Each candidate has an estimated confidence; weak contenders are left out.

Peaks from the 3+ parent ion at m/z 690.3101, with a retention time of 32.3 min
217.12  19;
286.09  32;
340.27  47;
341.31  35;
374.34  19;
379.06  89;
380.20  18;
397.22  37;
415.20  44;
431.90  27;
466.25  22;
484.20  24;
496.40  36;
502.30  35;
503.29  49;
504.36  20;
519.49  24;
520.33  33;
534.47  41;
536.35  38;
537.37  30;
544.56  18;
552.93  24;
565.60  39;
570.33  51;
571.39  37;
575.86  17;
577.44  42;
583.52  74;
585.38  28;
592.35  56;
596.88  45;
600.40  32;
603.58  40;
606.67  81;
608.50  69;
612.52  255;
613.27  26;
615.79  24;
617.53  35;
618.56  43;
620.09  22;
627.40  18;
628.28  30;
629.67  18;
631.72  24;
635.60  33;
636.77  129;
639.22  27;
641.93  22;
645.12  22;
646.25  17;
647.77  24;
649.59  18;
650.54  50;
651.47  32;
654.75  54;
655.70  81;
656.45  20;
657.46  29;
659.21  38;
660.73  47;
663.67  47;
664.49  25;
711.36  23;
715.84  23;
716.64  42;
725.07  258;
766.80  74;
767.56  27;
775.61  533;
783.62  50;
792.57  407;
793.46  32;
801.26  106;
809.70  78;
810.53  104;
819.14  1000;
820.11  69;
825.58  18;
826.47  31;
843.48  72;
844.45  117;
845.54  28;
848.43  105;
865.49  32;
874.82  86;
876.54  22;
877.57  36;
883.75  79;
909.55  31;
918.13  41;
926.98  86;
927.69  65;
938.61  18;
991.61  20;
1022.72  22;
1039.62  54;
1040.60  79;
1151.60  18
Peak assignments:
b2: 217.12
y4: 503.29
y4 isotope: 504.36
b5: 520.33
y16-H2O 3+: 612.52
y12 2+: 725.07
y13 2+: 775.61
y14 2+: 819.14
y7-H2O: 844.45
y7-H2O isotope: 845.54
y15-H2O 2+ or y15-NH3 2+: 874.82
y16 2+: 926.98
y8: 991.61
Candidate peptides:
#1 ESSESTNTT[Formyl]IEDEDTKVR, probability 45%
#2 ESSESTNT[Formyl]TIEDEDTKVR, probability 35%
#3 ESSEST[Formyl]NTTIEDEDTKVR, probability 10%
Precursor neutral mass: 2067.908 Da

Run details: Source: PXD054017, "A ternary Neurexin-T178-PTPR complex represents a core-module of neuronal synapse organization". The study covers Mus musculus and Rattus norvegicus. Sample conditions: material: brain membrane fraction; treatment: affinity purification with anti-GBRA1; method: Orbitrap Elite, CID top10. The digestion used trypsin. Fragments were measured at unit resolution, so match them within 0.5 m/z.